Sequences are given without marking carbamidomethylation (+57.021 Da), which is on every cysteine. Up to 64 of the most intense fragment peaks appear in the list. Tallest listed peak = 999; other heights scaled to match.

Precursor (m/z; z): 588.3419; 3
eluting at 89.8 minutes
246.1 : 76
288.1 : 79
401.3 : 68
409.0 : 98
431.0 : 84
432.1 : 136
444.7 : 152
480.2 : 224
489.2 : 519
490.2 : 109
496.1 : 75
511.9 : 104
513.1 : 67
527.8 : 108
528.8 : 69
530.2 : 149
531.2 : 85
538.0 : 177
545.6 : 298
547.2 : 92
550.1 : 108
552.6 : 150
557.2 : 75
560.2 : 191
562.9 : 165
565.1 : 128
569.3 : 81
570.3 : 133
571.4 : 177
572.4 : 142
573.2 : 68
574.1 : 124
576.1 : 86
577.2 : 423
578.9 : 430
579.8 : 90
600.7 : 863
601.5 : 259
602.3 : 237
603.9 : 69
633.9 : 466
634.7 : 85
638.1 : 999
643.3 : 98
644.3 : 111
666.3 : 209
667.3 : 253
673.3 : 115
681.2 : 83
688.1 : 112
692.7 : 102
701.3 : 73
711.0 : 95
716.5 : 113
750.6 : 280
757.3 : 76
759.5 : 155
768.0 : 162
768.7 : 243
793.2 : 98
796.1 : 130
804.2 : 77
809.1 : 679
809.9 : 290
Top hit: HLPWALVAAMLAGSVVK - almost certain, 99%
Chemical formula: C83H135N21O19S | Monoisotopic mass: 1761.9964 Da | Backbone bonds with an ion: 9 of 16 | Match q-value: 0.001 | Measured neutral mass: 1762.004 Da | Order not fixed by the main ion series: H1-L2, P3-A8, S14-V15
Peak annotations: 246.1 y(2) | 432.1 y(4) | 444.7 b(8)^2 | 480.2 b(9)^2 | 489.2 y(5) | 490.2 y(5) isotope | 560.2 y(6) | 638.1 b(12)^2 | 666.3 b(13)^2 | 673.3 y(7) | 757.3 y(15)^2 | 759.5 b(15)^2 | 809.1 b(16)^2

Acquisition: Cleavage enzyme: trypsin. Which fragmentation method? CID. Fragment tolerance: 0.5 m/z.